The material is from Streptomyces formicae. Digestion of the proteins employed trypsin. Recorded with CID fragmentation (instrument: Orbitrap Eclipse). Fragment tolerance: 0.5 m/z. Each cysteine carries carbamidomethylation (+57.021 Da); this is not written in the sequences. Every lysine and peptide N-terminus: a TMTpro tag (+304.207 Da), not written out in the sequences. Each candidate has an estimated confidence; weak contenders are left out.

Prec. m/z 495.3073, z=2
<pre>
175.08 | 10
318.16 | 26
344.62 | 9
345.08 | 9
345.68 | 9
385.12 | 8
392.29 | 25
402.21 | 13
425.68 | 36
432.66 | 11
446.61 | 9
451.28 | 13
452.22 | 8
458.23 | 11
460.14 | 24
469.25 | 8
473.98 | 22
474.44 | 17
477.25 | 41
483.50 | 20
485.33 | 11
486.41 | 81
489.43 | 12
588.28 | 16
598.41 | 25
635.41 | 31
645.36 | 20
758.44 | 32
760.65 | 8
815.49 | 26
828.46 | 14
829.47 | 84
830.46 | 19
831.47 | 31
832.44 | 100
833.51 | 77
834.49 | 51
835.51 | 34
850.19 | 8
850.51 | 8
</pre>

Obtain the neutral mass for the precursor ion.
The calculation (m/z − 1.00728) × 2 returns 988.600 Da.

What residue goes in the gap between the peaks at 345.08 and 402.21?
The residue matching the gap of 57.13 is glycine (G), residue mass 57.02.

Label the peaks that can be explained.
y1 175.08; y3 345.08; y4-NH3 385.12; b1 392.29; y4 402.21; parent-H2O++ 486.41; b3 588.28; y6 598.41; b4 645.36; b5 758.44; b6 815.49

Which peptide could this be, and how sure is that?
{"SPVGLGR": "99%"}

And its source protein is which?
Putative 6-phospho-beta-glucosidase (KY5_7006, A0A291QKL9), residues 167 to 173; number of other genes with the same peptide: 2.

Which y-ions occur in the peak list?
y1, y3, y4 and y6.

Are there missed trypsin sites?
Missed sites: 0.